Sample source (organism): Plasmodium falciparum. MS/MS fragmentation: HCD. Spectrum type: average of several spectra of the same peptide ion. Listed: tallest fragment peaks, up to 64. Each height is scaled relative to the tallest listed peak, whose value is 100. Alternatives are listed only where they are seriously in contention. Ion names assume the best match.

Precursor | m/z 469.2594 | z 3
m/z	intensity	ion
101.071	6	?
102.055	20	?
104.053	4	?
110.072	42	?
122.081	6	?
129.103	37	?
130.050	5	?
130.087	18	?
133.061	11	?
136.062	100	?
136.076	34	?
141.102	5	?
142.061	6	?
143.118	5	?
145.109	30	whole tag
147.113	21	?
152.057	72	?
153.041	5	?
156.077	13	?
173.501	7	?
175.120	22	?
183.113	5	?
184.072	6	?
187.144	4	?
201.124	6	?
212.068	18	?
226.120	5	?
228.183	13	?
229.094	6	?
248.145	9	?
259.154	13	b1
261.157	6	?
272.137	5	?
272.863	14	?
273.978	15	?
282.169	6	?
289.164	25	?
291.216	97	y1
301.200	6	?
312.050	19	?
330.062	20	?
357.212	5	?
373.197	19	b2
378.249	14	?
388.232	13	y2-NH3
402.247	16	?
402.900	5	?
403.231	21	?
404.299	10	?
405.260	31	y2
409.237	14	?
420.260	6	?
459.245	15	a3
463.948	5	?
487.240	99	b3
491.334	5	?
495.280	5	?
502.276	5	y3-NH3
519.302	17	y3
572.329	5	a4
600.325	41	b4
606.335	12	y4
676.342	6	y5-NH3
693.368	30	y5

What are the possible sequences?
(itraq4)-NNNIISSNNK(itraq4) (prob. 99%)

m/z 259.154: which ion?
m/z 259.154 is labelled b1, which refers to the first residue (N), charge 1+.